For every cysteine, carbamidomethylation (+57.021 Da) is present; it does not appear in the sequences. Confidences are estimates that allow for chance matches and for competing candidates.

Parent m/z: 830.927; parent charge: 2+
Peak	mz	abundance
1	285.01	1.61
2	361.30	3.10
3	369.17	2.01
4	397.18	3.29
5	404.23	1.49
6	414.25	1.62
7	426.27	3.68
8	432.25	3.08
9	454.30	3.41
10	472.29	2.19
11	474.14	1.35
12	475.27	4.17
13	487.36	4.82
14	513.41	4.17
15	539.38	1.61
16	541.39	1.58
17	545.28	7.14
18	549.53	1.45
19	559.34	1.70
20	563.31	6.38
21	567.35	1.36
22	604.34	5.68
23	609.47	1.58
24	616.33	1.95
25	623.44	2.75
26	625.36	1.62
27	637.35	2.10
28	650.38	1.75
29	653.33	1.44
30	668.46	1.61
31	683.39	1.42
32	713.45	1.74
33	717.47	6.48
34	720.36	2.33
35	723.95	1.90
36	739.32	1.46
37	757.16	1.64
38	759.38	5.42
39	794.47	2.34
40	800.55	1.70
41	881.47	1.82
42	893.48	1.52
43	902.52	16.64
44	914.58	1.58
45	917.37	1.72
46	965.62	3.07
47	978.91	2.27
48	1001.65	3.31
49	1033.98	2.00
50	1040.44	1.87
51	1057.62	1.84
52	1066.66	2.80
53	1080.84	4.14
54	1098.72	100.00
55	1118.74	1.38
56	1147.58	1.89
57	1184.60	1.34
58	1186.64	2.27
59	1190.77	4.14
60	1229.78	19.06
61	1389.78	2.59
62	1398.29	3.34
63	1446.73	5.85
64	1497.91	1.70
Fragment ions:
- y3 +LTK, 361.30
- y4 +N, 475.27
- y5 +E, 604.34
- y6 +L, 717.47
- y8 +AN, 902.52
- y9 +V, 1001.65
- y10 +P, 1098.72
- y11 +M, 1229.78
- y12 +C, 1389.78
- y13 +G, 1446.73
- b4, 432.25
- b5 +M, 563.31
- b7 +PV, 759.38
- b11, 1186.64
- b5-H2O, 545.28
Candidates, best first: {"TLGCMPVANLENLTK": "99%"}
Molecular formula: C70H121N19O23S2
Calculated mass: 1659.8324 Da
Bonds covered: 10 of 14

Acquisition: Origin (species): Leishmania donovani. Sample conditions: strain: HU3; material: promastigote cells; time: mid-logarithmic growth phase; medium: RPMI with 10% fetal bovine serum and hemin. The enzyme used for digestion was trypsin. Acquired on LTQ Orbitrap Velos. Fragment masses are of low resolution, good to about 0.5 m/z.